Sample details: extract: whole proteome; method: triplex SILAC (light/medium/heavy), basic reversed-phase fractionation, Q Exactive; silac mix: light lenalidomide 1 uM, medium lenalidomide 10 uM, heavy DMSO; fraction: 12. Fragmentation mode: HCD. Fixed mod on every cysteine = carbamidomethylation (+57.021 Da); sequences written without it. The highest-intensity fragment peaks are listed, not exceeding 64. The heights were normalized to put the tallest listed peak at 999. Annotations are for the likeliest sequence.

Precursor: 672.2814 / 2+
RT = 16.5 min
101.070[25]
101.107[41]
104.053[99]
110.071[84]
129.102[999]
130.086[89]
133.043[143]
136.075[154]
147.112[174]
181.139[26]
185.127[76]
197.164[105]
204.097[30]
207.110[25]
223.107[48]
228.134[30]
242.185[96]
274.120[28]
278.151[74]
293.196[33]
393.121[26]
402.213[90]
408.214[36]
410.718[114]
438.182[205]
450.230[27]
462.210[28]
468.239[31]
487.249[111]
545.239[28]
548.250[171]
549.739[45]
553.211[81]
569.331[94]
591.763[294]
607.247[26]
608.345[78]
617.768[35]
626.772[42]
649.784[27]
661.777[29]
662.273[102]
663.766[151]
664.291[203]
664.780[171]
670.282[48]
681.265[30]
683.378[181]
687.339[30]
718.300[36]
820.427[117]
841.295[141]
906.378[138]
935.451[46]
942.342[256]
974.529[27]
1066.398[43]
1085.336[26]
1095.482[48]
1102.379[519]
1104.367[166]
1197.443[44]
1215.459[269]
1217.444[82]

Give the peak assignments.
147.112 y1 | 278.151 y2 | 438.182 y3 | 553.211 y4 | 681.265 y5 | 841.295 y6 | 942.342 y7 | 1102.379 y8 | 1215.459 y9 | 242.185 b2 | 402.213 b3 | 906.378 b7 | 1066.398 b8 | 1197.443 b9 | 129.102 y1-H2O | 130.086 y1-NH3 | 1085.336 y8-NH3 | 101.107 a1 | 663.766 parent-NH3++ | 101.070 imm(Q) | 104.053 imm(M) | 133.043 imm(C(cam))

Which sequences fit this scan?
KLCTCQDCMK
Probability: 99%

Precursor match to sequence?
The error is -1.4 ppm, given a calculated m/z of 672.2824.

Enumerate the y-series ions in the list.
y1, y2, y3, y4, y5, y6, y7, y8 and y9.